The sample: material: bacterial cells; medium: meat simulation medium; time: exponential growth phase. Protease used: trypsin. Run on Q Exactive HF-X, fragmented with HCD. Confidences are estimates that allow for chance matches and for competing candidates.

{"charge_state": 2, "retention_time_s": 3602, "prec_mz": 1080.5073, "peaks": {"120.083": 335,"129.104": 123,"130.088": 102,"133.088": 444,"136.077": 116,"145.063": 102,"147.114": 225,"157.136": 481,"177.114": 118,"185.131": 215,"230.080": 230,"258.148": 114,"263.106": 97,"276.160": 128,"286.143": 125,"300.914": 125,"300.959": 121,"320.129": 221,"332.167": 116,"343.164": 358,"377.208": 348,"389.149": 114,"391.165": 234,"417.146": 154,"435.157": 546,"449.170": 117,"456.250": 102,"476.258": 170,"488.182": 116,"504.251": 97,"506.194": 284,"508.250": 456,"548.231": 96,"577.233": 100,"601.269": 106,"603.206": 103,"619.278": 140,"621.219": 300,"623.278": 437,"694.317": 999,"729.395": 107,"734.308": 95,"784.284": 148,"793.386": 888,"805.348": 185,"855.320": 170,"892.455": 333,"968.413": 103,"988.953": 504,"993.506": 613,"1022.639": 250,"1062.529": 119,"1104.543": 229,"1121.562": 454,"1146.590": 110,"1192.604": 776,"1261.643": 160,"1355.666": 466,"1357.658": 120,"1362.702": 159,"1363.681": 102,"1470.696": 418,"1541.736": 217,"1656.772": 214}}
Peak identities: {"147.114": "y1 +K", "276.160": "y2 +E", "377.208": "y3 +T", "508.250": "y4 +M", "623.278": "y5 +D", "694.317": "y6 +A", "793.386": "y7 +V", "892.455": "y8 +V", "993.506": "y9 +T", "1121.562": "y10 +Q", "1192.604": "y11 +A", "1355.666": "y12 +Y", "1470.696": "y13 +D", "1541.736": "y14 +A", "1656.772": "y15 +D", "185.131": "b2 +AL", "504.251": "b5 +N(+0.98)GF", "619.278": "b6 +D", "805.348": "b8 +AD", "968.413": "b9 +Y", "129.104": "y1-H2O", "130.088": "y1-NH3", "258.148": "y2-H2O", "1104.543": "y10-NH3", "601.269": "b6-H2O", "157.136": "a2", "476.258": "a5", "263.106": "int(FD)", "286.143": "int(LN(+0.98)G)", "320.129": "int(N(+0.98)GF)", "391.165": "int(GFDA)", "435.157": "int(N(+0.98)GFD)", "449.170": "int(FDAD)", "120.083": "immonium F", "136.077": "immonium Y"}
Sequence: ALN(+0.98)GFDADYAQTVVADMTEK - very likely, 95%
Calculated mass: 2158.9729 Da
Cleavages seen: 16 of 19
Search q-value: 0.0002
Order taken from the database: A1-L2, N3-F5